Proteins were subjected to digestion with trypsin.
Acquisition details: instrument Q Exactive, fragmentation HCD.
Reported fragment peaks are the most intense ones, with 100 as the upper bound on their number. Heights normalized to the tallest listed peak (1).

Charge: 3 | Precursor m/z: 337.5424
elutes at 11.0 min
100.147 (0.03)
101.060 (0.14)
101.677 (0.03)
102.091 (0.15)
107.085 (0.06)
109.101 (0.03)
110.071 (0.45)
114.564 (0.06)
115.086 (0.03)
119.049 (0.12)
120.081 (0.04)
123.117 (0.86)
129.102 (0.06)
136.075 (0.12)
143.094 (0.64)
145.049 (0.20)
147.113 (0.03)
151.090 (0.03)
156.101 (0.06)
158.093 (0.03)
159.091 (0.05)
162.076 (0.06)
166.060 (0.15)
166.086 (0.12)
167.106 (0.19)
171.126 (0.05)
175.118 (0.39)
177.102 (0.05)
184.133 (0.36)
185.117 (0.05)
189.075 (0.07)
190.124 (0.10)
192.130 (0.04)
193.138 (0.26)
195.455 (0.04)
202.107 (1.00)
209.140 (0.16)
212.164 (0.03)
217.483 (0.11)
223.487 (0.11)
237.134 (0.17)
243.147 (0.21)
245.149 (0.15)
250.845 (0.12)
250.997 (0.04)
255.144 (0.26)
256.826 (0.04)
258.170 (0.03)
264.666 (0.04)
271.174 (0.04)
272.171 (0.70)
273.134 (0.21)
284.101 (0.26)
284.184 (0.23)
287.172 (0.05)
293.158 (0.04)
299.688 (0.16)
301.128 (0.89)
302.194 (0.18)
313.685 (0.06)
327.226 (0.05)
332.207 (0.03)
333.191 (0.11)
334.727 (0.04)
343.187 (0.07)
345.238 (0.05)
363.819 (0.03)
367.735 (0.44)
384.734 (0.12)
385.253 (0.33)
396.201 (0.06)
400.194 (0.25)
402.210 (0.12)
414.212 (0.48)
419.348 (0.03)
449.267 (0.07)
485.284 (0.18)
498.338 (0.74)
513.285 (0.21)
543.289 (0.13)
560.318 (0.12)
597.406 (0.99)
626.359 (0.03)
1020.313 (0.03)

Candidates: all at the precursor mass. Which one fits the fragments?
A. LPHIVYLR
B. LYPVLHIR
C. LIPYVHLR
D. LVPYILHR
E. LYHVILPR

Answer: E
Counting the matched b and y ions gives 3 for A, 3 for B, 2 for C, 2 for D and 11 for E.

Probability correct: 99%
Peak identities: y5 (597.406); y4 (498.338); y2 (272.171); b3 (414.212); Imm-H (110.071); y6^2+ (367.735); y1 (175.118); y3 (385.253); y2-NH3 (255.144); internal YHV (400.194); b4 (513.285); a4 (485.284); Imm-Y (136.075); y7^2+ (449.267); b3-H2O (396.201); b5^2+ (313.685); y1-NH3 (158.093); b5 (626.359)